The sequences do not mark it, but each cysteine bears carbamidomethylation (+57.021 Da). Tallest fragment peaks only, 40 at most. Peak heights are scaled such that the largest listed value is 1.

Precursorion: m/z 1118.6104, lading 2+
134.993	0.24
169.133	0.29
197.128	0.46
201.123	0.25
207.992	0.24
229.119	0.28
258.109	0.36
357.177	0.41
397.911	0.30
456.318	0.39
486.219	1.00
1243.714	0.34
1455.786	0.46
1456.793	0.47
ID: DLQEPVVPDPDVSIYLPVLK
ID confidence: 0.90
Formula: C104H166N22O32; Theoretical neutral mass: 2235.2039 Da; Precursor mass error: +1.1 ppm; Share of listed intensity explained: 86%; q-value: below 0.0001; Measured neutral mass: 2235.206 Da
Annotated peaks:
b4: 486.22
y13 13C: 1456.79
y13: 1455.79
internal-PV: 197.13
b3: 357.18
y4: 456.32
internal-QE: 258.11
y11: 1243.71
internal-PV-28: 169.13
b2: 229.12
a2: 201.12

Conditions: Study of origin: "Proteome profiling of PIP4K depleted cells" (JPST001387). The material is from Homo sapiens. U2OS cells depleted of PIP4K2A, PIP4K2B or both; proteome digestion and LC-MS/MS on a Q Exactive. Experimental condition: strain: U2OS; material: cells. The protease here was trypsin. Run on Q Exactive.